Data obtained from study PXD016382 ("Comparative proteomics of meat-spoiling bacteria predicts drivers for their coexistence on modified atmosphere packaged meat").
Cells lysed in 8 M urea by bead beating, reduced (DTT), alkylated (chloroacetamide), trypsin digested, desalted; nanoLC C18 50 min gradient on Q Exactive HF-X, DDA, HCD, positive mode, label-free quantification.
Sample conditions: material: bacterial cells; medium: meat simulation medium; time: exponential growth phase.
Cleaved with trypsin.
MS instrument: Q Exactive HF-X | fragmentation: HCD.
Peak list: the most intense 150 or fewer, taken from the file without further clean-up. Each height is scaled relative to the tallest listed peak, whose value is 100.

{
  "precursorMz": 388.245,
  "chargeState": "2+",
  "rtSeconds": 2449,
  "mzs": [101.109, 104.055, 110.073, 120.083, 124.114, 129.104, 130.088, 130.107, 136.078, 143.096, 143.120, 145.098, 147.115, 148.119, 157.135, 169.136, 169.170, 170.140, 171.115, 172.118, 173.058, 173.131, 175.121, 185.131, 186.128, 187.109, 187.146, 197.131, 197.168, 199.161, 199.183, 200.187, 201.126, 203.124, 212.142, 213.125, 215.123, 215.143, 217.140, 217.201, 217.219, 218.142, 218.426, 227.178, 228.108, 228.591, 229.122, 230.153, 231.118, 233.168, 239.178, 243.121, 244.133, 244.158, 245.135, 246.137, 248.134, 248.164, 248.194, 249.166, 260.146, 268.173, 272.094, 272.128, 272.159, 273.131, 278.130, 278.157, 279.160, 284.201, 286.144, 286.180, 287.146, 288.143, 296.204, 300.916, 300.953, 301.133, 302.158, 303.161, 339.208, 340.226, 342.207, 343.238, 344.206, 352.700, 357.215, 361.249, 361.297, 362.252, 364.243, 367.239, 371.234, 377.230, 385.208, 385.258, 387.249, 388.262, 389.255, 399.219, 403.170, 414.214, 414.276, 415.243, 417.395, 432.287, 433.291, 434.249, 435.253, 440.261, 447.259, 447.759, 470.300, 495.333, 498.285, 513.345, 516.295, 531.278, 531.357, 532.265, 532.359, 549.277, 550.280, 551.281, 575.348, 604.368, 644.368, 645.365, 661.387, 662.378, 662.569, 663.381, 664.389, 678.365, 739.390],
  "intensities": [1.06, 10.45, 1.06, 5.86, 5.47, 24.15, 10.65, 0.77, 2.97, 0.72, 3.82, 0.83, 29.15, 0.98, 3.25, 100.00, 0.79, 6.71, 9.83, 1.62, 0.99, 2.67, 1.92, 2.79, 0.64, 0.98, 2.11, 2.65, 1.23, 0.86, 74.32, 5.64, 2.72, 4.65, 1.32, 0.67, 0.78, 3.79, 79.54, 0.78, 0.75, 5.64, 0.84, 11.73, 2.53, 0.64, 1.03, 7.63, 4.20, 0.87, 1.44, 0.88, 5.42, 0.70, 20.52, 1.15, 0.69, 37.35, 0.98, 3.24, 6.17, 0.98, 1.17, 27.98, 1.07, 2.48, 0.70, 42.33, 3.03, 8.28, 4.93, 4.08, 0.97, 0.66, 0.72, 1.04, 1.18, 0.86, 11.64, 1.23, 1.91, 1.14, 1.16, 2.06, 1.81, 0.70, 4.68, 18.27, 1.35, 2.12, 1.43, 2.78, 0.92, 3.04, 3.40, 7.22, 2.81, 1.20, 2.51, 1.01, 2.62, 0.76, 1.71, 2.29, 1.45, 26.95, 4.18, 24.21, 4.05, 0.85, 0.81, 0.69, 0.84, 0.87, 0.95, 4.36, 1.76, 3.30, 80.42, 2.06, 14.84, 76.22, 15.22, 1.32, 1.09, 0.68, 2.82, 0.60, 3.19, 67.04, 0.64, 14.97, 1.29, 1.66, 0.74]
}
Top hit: LMVALTK (prob. 0.99)
Mods: none | Molecular formula: C35H66N8O9S | Calculated mass: 774.4673 Da | Bonds covered: 5 of 6 | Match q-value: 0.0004 | Precursor neutral mass: 774.475 Da | Order taken from the database: L1-M2
Labelled peaks: y1 (147.115), y2 (248.164), y3 (361.249), y4 (432.287), y5 (531.357), b2 (245.135), b3 (344.206), b4 (415.243), y1-H2O (129.104), y1-NH3 (130.088), y2-H2O (230.153), y3-H2O (343.238), y4-H2O (414.276), y5-H2O (513.345), a2 (217.140), a4 (387.249), int(VA-CO) (143.120), int(AL-CO) (157.135), int(VA) (171.115), int(AL) (185.131), int(LT-CO) (187.146), int(LT-H2O) (197.131), int(MV-CO) (203.124), int(LT) (215.143), int(MV) (231.118), int(VAL) (284.201), int(ALT) (286.180), int(MVA) (302.158), immonium K (101.109), immonium M (104.055), y1-H2O isotope (130.107), y1 isotope (148.119), int(VA) isotope (172.118), a2 isotope (218.142), b2 isotope (246.137), y2 isotope (249.166), int(MVA) isotope (303.161), y3 isotope (362.252), y4 isotope (433.291), y5 isotope (532.359)